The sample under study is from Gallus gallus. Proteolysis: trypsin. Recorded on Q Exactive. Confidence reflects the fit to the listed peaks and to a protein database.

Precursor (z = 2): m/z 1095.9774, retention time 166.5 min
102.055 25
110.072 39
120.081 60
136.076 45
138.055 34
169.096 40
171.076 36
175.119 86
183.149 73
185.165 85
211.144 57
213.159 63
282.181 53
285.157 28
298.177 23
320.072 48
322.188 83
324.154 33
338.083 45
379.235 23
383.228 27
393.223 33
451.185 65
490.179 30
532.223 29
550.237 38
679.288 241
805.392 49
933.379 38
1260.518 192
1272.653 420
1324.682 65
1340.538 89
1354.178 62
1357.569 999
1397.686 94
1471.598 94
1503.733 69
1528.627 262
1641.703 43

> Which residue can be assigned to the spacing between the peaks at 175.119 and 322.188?
For a gap of 147.069, the match is phenylalanine (F), with residue mass 147.068.

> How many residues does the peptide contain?
Residue count: 18.

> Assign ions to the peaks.
175.119 -> y1 +R; 322.188 -> y2 +F; 933.379 -> y6; 1260.518 -> y9 +PET; 1357.569 -> y10 +P; 679.288 -> y10 2+; 1471.598 -> y11 +N; 1528.627 -> y12 +G; 1641.703 -> y13 +L; 213.159 -> b2 +IV; 550.237 -> b5 +STC(+45.99); 1340.538 -> y10-NH3; 282.181 -> b3-H2O; 383.228 -> b4-H2O; 532.223 -> b5-H2O; 185.165 -> a2; 285.157 -> LGN internal; 320.072 -> STC(+45.99)-H2O internal; 324.154 -> PPE internal; 338.083 -> STC(+45.99) internal; 102.055 -> imm E; 120.081 -> imm F

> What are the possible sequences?
IVSTC(+45.99)LGNPPETFC(+45.99)WEFR (confident, 99%)

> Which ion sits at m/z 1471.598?
m/z 1471.598 represents y11, namely the last 11 residues (NPPETFCWEFR), charge 1+.

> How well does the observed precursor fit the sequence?
m/z (calc) = 1095.9776; error = -0.2 ppm.

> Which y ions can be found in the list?
y1, y2, y6, y9, y10, y11, y12 and y13.

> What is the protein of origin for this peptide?
Bleomycin hydrolase (BLMH, P87362), residues 219 to 236.